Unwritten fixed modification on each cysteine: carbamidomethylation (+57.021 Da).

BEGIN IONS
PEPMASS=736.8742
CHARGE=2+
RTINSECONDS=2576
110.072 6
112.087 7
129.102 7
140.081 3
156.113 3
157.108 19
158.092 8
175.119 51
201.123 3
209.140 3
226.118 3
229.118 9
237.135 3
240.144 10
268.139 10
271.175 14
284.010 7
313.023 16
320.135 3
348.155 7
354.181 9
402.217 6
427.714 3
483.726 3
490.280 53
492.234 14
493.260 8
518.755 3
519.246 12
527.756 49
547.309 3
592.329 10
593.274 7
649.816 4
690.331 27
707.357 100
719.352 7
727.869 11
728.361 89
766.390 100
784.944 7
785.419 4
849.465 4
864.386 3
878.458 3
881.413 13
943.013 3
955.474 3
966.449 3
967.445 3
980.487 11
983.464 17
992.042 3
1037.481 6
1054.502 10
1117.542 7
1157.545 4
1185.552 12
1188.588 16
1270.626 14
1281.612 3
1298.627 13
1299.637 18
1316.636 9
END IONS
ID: RQAHVDFEAMLR [confident, 99%]
Share of listed intensity explained: 89% | Cleavages seen: 11 of 11 | Protein's organism: Homo sapiens | Order not shown by the fragments: none
Peak annotations: 110.07 [imm. H] | 112.09 [imm. R-17] | 157.11 [y1-18] | 158.09 [y1-17] | 175.12 [y1] | 209.14 [int HV-28] | 237.14 [int HV] | 268.14 [b2-17] | 271.18 [y2-17] | 348.16 [int FEA] | 354.18 [b6(2+)] | 402.22 [y3-17] | 427.71 [b7(2+)] | 483.73 [b8-17(2+)] | 490.28 [y4] | 492.23 [b8(2+)] | 493.26 [b4] | 518.76 [b9-18(2+)] | 519.25 [b9-17(2+)] | 527.76 [b9(2+)] | 592.33 [b5] | 593.27 [b10(2+)] | 649.82 [b11(2+)] | 690.33 [b6-17] | 707.36 [b6] | 727.87 [prec-18(2+)] | 728.36 [prec-17(2+)] | 766.39 [y6] | 864.39 [y7-17] | 881.41 [y7] | 955.47 [a8] | 966.45 [b8-17] | 967.45 [b8-17 isotope] | 980.49 [y8] | 983.46 [b8] | 1037.48 [b9-17] | 1054.50 [b9] | 1117.54 [y9] | 1157.55 [a10] | 1185.55 [b10] | 1188.59 [y10] | 1270.63 [a11] | 1281.61 [b11-17] | 1298.63 [b11] | 1299.64 [b11 isotope] | 1316.64 [y11]

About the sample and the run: Sample species: Homo sapiens. MS/MS fragmentation: HCD.